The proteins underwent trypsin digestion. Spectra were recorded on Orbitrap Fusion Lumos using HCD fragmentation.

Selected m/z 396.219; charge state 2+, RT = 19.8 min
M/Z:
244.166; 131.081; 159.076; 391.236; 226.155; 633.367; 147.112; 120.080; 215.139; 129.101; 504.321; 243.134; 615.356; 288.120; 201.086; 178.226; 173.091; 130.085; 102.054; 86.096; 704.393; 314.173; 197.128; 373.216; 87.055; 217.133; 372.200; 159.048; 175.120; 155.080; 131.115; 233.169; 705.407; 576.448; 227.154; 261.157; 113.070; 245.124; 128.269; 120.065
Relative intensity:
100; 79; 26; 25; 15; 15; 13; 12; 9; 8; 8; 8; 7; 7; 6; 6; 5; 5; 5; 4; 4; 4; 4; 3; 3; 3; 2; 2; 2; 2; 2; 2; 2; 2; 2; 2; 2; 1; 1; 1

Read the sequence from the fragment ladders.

The neutral mass calculated from the precursor m/z 396.219 and charge 2+ is 790.423 Da.

y ions in order from the C-terminus, measured from water plus a proton (19.018):
y1 147.112: +128.094 = K
y2 244.166: +97.054 = P
y3 391.236: +147.070 = F
y4 504.321: +113.085 = L/I
y5 633.367: +129.046 = E
y6 704.393: +71.026 = A
Intact peptide (MH+) less the final y ion: 87.04 = S

b ions: N-terminus first, starting mass one proton (1.007):
b2 159.076: +158.069 = a gap that could be A + S, or G + T
b3 288.120: +129.044 = E

The peptide comes out as SAEIFPK, calculated mass 790.423 Da. Telling L from I takes more than these masses.

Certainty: 0.99
Peak assignments:
244.17: y2
131.08: a2
159.08: b2
391.24: y3
226.16: y2-18
633.37: y5
147.11: y1
120.08: imm(F)
215.14: internal-EI-28
129.10: y1-18
504.32: y4
243.13: internal-EI
615.36: y5-18
288.12: b3
201.09: internal-AE
173.09: internal-AE-28
130.09: y1-17
102.05: imm(E)
86.10: imm(L/I)
704.39: y6
314.17: internal-AEI